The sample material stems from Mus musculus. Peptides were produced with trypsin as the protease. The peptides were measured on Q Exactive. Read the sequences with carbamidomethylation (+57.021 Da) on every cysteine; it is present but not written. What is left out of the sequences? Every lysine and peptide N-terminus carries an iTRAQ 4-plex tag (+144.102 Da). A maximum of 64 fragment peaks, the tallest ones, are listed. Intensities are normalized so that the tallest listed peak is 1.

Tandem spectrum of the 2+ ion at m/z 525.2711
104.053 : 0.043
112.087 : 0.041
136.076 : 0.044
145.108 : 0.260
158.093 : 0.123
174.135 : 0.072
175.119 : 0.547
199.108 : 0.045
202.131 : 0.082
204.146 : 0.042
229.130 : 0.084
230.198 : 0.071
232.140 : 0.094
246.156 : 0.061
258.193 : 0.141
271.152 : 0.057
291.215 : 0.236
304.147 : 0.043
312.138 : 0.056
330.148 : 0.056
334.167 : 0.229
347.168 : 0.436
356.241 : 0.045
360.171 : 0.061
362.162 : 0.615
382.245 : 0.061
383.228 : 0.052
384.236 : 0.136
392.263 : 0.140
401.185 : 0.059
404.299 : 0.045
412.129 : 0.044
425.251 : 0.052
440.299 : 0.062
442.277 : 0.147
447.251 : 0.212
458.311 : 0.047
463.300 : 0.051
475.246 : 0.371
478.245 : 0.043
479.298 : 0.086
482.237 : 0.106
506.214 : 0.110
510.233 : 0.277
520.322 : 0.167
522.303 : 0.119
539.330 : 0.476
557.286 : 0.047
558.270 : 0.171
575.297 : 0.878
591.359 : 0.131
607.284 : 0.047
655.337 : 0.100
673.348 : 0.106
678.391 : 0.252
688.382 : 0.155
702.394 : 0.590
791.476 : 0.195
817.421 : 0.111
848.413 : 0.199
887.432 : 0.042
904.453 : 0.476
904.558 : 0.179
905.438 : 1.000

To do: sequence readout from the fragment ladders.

Precursor (2+) at m/z 525.2711: neutral mass 1048.528 Da.

y series, read from the C-terminus, beginning at water plus a proton (19.018):
y1 175.119: +156.101 = R
y2 246.156: +71.037 = A
y4 478.245: +232.089 = a gap that may be M + T (this step gives no order)
y5 575.297: +97.052 = P
y6 688.382: +113.085 = L/I
y7 848.413: +160.031 = C(+57.02)
Remainder from the last y ion to MH+: 201.12 = G with the terminal +144.10

Here is the b series, read from the N-terminus and starting from a proton (1.007):
b1 202.131: +201.124 = G with the terminal +144.10
b2 362.162: +160.031 = C(+57.02)
b3 475.246: +113.084 = L/I
b5 673.348: +198.102 = a gap that may be P + T (this step gives no order)
Going from the last b ion to the whole peptide (MH+ minus water): 358.18 = an unassigned stretch

Between the cleavages of b 673.348 and y 478.245, by the precursor mass: 101.05 = T
Between the cleavages of b 673.348 and y 246.156, by the precursor mass: 131.04 = M

The sequence assigned to this spectrum is GCIPTMAR, and its computed mass is 1048.528 Da. The mass differences alone cannot distinguish L from I.

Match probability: 0.99
Interpreted peaks: 575.297: y5; 362.162: b2; 175.119: y1; 475.246: b3; 145.108: intact tag; 334.167: a2; 447.251: a3; 848.413: y7; 558.270: y5-NH3; 688.382: y6; 158.093: y1-NH3; 673.348: b5; 655.337: b5-H2O; 229.130: y2-NH3; 202.131: b1; 174.135: a1; 360.171: y3-NH3; 246.156: y2; 401.185: int PTMA; 312.138: int PTM-H2O; 330.148: int PTM; 557.286: y5-H2O; 478.245: y4; 104.053: imm. M; 112.087: imm. R-NH3